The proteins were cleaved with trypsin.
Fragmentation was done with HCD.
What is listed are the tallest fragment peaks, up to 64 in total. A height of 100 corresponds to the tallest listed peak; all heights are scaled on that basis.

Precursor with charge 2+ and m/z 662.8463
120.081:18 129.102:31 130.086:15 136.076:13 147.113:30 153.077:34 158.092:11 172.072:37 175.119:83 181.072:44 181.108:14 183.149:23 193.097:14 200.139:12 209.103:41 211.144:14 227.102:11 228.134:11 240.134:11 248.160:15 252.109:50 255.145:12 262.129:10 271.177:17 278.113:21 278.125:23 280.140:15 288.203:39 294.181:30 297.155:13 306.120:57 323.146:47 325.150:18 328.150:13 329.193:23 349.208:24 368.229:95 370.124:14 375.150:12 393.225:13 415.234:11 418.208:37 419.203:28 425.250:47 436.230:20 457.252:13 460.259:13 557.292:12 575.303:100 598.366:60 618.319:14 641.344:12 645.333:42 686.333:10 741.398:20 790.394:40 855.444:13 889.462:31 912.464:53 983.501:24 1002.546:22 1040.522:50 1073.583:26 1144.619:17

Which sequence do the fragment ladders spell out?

Given a precursor m/z of 662.8463 and a charge of 2+, the neutral mass equals 1323.678 Da.

y-ion series, C-terminus onward, starting at 19.018 (water plus a proton):
y1 147.113: +128.095 = K
y2 248.160: +101.047 = T
y3 349.208: +101.048 = T
y5 575.303: +226.095 = a gap, perhaps E + P
y7 790.394: +215.091 = a gap, perhaps N + T, or Q + S
y8 889.462: +99.068 = V
y9 1002.546: +113.084 = L/I
y10 1073.583: +71.037 = A
y11 1144.619: +71.036 = A
From the last y ion to the whole peptide (MH+): 180.07 = H with the terminal +43.01

b-ion ladder, read starting at the N-terminus, from a single proton (1.007):
b1 181.072: +180.065 = H with the terminal +43.01
b2 252.109: +71.037 = A
b3 323.146: +71.037 = A
b4 436.230: +113.084 = L/I

Sequence with mass gaps: (carb)-HAALV[215.091][226.095]TTK. Leu and Ile weigh the same, so both are written L.

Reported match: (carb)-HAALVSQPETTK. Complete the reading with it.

215.091: SQ, 215.091 by calculation
226.095: PE, 226.095 by calculation
The whole peptide comes to 1323.678 Da, against 1323.678 measured.

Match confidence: 0.99
Annotated peaks:
m/z 575.303: y5
m/z 252.109: b2
m/z 323.146: b3
m/z 181.072: b1
m/z 790.394: y7
m/z 153.077: a1
m/z 129.102: y1-H2O
m/z 889.462: y8
m/z 147.113: y1
m/z 1073.583: y10
m/z 349.208: y3
m/z 1002.546: y9
m/z 436.230: b4
m/z 1144.619: y11
m/z 130.086: y1-NH3
m/z 248.160: y2
m/z 328.150: internal PET
m/z 557.292: y5-H2O
m/z 686.333: y6-NH3